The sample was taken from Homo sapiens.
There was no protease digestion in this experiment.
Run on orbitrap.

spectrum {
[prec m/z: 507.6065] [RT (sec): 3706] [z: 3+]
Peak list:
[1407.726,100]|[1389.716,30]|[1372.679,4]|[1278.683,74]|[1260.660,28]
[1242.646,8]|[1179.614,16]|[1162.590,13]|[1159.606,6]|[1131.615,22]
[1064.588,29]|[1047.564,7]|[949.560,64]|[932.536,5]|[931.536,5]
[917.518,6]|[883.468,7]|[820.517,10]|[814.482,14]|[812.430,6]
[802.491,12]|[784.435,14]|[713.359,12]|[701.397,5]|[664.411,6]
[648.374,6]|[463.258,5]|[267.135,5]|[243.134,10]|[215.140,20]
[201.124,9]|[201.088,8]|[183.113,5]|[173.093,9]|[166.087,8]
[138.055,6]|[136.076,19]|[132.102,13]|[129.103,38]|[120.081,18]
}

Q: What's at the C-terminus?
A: Phenylalanine, symbol F.

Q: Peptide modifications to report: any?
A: Negative.

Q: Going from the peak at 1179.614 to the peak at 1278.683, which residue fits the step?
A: The separation is 99.069, consistent with valine (V) at residue mass 99.068.

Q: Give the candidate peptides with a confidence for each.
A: IEVDDERKLRTF
Match confidence: 99%

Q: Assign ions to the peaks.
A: 120.081 = imm F, 166.087 = y1, 215.140 = a2, 243.134 = b2, 267.135 = y2, 664.411 = y5, 820.517 = y6, 932.536 = y7-NH3, 949.560 = y7, 1047.564 = y8-NH3, 1064.588 = y8, 1162.590 = y9-NH3, 1179.614 = y9, 1278.683 = y10, 1389.716 = y11-H2O, 1407.726 = y11

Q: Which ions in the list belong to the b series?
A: b2.